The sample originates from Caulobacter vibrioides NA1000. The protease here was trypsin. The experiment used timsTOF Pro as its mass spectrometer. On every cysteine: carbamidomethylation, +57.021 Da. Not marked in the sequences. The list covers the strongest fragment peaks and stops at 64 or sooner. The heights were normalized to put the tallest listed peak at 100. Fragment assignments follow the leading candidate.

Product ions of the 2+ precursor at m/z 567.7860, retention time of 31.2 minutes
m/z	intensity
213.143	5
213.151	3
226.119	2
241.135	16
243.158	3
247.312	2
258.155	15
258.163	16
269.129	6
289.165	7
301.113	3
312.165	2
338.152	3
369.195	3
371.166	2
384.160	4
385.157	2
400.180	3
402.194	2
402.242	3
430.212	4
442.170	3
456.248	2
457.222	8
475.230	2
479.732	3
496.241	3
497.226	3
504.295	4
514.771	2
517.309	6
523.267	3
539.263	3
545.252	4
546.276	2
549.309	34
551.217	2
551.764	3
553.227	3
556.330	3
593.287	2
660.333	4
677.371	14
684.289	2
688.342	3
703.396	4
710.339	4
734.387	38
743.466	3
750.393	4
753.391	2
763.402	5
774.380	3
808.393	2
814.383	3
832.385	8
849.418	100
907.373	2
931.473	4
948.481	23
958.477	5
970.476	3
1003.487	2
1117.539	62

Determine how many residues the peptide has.
9 residues in total.

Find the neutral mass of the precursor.
1133.557 Da, where the mass equals 2 times (m/z − 1.00728).

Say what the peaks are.
402.242 y3+, 549.309 y4+, 677.371 y5+, 734.387 y6+, 849.418 y7+, 948.481 y8+, 832.385 y7-NH3+, 258.155 a2+, 301.113 DGQ internal, 400.180 VDGQ internal

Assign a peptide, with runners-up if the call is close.
WVDGQFLNR (very high, 99%)

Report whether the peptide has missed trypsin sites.
Zero missed sites.